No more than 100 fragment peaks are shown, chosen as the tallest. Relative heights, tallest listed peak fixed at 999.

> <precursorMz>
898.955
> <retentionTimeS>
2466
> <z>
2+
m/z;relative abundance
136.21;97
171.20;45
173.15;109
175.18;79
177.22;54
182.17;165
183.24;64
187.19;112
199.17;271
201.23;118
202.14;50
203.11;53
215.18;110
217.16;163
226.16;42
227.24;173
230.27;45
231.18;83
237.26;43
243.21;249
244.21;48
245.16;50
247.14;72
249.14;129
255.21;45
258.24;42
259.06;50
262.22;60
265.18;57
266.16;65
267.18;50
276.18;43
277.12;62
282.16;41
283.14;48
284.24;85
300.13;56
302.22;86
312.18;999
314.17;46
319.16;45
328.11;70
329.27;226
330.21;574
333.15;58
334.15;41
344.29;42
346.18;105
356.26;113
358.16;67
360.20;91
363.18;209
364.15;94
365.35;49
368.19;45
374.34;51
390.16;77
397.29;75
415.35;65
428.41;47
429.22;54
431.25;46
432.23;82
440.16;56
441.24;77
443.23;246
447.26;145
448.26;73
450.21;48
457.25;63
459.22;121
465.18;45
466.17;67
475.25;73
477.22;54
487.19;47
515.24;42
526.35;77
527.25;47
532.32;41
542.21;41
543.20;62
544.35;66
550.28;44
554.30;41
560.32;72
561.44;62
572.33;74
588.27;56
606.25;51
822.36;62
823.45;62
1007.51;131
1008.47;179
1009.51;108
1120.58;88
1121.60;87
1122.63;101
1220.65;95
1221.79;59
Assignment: SIYTLVLGESNAADTSR (prob. 0.90)
Chemical formula: C76H125N21O29; Matched intensity: 15%; Bond coverage: 7 of 16; From protein: ER membrane protein complex subunit 3 (551505, A0A7M7RC33); Neutral mass: 1795.895 Da
Peaks accounted for: 136.21 imm(Y); 173.15 a2; 175.18 y1; 201.23 b2; 245.16 y2-NH3; 262.22 y2; 346.18 b3-H2O or y3-NH3; 363.18 y3; 447.26 b4-H2O; 465.18 b4; 532.32 y5-NH3; 550.28 a5; 560.32 b5-H2O; 1007.51 y10; 1120.58 y11

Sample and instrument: organism=Apis mellifera. The study maps the cell surface proteome (surfaceome) of honey bee hemocytes to catalogue proteins that mediate immune cell interactions. Hemocytes were shaved with trypsin to release surface peptides, which were analysed by shotgun proteomics alongside transcriptomics. For digestion, trypsin was used. The instrument was Orbitrap Exploris 240, and the fragmentation method was HCD. The fragment scans are low resolution (about ±0.5 m/z).